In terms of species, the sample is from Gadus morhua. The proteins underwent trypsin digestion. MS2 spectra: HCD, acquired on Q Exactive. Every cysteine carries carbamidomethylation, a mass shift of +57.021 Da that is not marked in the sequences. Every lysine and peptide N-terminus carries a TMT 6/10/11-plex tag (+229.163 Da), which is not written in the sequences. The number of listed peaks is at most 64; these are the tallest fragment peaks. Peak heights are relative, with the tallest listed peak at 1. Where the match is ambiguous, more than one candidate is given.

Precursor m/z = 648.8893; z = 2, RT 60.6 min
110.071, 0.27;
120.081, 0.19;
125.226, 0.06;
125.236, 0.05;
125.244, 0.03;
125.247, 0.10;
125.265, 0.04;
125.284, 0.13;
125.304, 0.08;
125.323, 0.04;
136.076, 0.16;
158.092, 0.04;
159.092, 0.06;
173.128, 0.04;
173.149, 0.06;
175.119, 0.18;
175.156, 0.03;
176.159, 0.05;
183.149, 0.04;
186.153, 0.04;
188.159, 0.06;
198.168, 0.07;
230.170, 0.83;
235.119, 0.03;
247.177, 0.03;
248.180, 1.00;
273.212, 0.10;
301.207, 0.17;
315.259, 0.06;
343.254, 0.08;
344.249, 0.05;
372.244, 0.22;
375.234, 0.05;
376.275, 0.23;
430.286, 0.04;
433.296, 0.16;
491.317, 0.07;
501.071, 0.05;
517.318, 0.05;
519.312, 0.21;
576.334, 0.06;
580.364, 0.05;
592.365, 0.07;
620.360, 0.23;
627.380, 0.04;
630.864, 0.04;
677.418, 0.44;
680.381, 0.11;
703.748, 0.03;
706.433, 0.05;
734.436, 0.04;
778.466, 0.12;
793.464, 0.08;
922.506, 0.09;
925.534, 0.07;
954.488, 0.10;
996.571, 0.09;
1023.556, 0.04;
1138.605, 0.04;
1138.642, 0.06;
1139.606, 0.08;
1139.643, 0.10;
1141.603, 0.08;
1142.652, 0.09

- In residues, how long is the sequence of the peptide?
  It contains 8 residues.

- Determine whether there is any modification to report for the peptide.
  The answer is no.

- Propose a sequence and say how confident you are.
  AAFTPFGK (near certain, 99%)

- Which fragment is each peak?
  120.081 is immonium F, 230.170 is intact tag, 273.212 is a1, 301.207 is b1, 344.249 is a2, 372.244 is b2, 376.275 is y1, 433.296 is y2, 491.317 is a3, 519.312 is b3, 580.364 is y3, 592.365 is a4, 620.360 is b4, 677.418 is y4, 778.466 is y5, 925.534 is y6, 996.571 is y7
Likely interfering peptide: LSSYLETVR (2+, m/z 648.87): 175.119 is y1, 375.234 is y3, 430.286 is b2, 517.318 is b3, 680.381 is b4, 793.464 is b5, 922.506 is b6, 954.488 is y8, 1023.556 is b7